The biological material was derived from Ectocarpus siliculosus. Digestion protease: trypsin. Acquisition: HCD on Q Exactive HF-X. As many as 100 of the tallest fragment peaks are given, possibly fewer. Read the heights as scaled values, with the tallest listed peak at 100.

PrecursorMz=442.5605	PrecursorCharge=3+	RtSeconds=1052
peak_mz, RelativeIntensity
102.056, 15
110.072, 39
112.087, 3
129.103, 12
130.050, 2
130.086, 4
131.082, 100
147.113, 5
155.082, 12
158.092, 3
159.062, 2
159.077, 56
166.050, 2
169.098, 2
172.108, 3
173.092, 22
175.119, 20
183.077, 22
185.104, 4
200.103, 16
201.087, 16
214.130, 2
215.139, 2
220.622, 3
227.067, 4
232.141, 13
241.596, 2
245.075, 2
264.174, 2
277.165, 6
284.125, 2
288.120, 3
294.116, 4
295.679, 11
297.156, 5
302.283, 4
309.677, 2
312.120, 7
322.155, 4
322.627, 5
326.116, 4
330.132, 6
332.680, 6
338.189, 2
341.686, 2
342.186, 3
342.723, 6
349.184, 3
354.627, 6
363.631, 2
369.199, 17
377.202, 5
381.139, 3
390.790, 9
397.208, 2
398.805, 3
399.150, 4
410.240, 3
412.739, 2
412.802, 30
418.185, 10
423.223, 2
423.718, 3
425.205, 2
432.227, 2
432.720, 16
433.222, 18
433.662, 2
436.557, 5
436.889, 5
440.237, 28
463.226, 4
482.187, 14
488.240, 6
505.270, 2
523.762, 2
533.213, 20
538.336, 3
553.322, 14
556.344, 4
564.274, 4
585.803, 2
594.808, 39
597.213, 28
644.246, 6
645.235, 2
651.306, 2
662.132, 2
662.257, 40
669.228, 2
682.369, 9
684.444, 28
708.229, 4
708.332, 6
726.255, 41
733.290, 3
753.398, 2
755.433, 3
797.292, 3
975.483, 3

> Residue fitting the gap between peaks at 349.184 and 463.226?
The gap amounts to 114.042; the matching residue is asparagine (N) at residue mass 114.043.

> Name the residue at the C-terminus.
Arginine (R)

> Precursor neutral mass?
Neutral mass: 1324.660 Da; formula: (m/z − 1.00728) × 3.

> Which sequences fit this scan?
HGRPGIGSTNSSR
Conf.: very high, 99%

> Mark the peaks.
y1 +R 175.12
y3 +SS 349.18
y4 +N 463.23
y5 +T 564.27
y6 +S 651.31
y7 +G 708.33
y10 +PGI 975.48
y12 2+ +GR 594.81
b6 2+ 309.68
b7 2+ +G 338.19
b9 2+ +ST 432.23
y1-NH3 158.09
y12-H2O 2+ 585.80
b9-H2O 2+ 423.22
b9-NH3 2+ 423.72
b11-H2O 2+ 523.76
prec-H2O 3+ 436.56
prec-NH3 3+ 436.89
immonium H 110.07
immonium R-NH3 112.09